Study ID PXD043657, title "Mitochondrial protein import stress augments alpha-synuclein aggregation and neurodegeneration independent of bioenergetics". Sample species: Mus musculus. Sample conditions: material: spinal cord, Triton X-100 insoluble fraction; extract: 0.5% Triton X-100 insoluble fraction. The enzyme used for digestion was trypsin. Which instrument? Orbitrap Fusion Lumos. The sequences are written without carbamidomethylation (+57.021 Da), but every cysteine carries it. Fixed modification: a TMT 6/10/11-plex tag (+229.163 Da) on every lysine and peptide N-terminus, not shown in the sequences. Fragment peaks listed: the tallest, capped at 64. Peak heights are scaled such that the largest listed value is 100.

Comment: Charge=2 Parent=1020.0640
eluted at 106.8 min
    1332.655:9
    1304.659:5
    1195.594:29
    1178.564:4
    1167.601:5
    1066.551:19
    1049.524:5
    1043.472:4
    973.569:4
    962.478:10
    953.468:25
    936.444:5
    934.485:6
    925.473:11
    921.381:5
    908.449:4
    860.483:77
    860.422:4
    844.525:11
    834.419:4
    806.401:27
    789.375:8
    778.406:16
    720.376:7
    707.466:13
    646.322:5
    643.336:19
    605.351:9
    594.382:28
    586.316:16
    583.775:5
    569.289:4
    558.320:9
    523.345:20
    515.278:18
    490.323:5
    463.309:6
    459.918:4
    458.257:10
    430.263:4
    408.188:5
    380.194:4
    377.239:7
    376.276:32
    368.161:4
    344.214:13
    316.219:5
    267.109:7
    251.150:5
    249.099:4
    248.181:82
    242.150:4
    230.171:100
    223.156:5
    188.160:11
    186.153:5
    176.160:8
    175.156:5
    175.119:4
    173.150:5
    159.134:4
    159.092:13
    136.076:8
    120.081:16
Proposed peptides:
- NNGAGYFLEHLAFK, 0.99
Calculated mass: 2038.1042 Da
Precursor mass error: +4.5 ppm
Intensity explained: 63%
Backbone bonds with an ion: 13 of 13
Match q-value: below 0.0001
Source protein: Cytochrome b-c1 complex subunit 1, mitochondrial (Uqcrc1, Q9CZ13)
Position in protein: 86-99
Stretches of unproven order: none
Peak annotations: imm F 120.081, imm Y 136.076, HL-CO internal 223.156, cleaved tag 230.171, EH-H2O internal 249.099, HL internal 251.150, EH internal 267.109, a1 316.219, b1 344.214, GYF internal 368.161, y1 376.276, LEH internal 380.194, a2 430.263, b2 458.257, b3 515.278, y2 523.345, a4 558.320, b4-NH3 569.289, b4 586.316, y3 594.382, b5 643.336, y4 707.466, a6 778.406, b6-NH3 789.375, b6 806.401, y5 844.525, a7 925.473, b7-NH3 936.444, b7 953.468, y6 973.569, b8-NH3 1049.524, b8 1066.551, a9 1167.601, b9-NH3 1178.564, b9 1195.594, a10 1304.659, b10 1332.655